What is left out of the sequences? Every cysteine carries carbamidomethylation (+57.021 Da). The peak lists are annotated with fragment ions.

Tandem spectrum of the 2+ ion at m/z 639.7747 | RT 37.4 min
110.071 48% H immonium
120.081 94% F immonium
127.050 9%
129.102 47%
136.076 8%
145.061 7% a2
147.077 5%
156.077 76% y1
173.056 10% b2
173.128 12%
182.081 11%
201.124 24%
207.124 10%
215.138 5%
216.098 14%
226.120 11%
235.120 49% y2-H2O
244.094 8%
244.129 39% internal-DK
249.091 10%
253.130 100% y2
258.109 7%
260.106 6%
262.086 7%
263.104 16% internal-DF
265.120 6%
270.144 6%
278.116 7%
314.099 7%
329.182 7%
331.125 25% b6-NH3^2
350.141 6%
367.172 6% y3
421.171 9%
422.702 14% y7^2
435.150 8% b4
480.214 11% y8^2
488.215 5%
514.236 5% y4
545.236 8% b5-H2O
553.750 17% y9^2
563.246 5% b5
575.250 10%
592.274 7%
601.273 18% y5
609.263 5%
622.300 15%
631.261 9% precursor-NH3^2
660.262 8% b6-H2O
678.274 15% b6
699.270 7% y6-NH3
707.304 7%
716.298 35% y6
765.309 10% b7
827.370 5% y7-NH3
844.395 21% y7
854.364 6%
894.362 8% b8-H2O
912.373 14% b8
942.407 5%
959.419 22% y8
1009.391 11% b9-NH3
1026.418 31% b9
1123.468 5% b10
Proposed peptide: GDFDKDSFNPH (0.99)
Modifications: none | Monoisotopic mass: 1277.5313 Da | Precursor mass error: +2.8 ppm | Matched intensity: 72% | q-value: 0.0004 | Neutral mass: 1277.535 Da | Cleavage: one end was not made by the enzyme | Order taken from the database: G1-D2

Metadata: The analysed material came from Danio rerio. Recorded for this sample: material: gut; genotype: wild type. Proteolysis: trypsin. The spectra come from Orbitrap Exploris 480, and fragmentation was by HCD.